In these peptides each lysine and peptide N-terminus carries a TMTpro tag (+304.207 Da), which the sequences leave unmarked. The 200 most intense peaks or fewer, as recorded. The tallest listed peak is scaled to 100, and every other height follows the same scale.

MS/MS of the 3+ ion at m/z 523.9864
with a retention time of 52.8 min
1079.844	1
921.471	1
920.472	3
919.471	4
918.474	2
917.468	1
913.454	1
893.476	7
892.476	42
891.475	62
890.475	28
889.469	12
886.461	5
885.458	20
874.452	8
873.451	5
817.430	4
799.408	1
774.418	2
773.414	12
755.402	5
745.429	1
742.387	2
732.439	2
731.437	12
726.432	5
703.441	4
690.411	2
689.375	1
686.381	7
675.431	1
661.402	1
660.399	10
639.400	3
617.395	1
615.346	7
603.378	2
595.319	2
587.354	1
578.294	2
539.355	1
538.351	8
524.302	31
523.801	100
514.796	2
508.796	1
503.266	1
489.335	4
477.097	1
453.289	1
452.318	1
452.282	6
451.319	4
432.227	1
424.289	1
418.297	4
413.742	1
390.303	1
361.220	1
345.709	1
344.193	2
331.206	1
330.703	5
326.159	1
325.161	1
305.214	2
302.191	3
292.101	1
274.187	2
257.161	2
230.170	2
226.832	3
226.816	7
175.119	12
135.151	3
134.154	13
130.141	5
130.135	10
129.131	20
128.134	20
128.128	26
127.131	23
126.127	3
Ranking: {"IANGAISTSK": "firm"}
Modifications: only the fixed ones; Molecular formula: C56[13C]14H122N14[15N]4O21; Mass error: -0.6 ppm; Source protein: Cell wall surface anchor family protein (Bd2872, Q6MJA9); Location: 332-341; Measured neutral mass: 1568.937 Da
Peak annotations: 126.127 reporter, 127.131 reporter, 128.128 reporter, 128.134 reporter, 129.131 reporter, 130.135 reporter, 130.141 reporter, 134.154 reporter, 135.151 reporter, 305.214 intact tag, 390.303 a1, 418.297 b1, 451.319 y1, 452.318 y1 13C, 489.335 b2, 538.351 y2, 539.355 y2 13C, 603.378 b3, 639.400 y3, 660.399 b4, 661.402 b4 13C, 703.441 a5, 726.432 y4, 731.437 b5, 732.439 b5 13C

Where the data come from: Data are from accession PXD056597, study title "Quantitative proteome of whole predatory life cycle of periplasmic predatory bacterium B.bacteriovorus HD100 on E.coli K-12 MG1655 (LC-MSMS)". The sample analysed here came from Bdellovibrio bacteriovorus HD100. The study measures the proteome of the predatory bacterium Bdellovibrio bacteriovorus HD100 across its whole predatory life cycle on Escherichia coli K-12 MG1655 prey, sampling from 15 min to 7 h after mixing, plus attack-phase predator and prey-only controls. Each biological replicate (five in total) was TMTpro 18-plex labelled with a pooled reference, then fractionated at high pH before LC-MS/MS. Sample details: strain: HD100 and K-12 MG1655; material: cell pellet; genotype: wild type; medium: Ca/HEPES buffer. Proteins were digested with trypsin. Mass spectrometer: Orbitrap Fusion Lumos.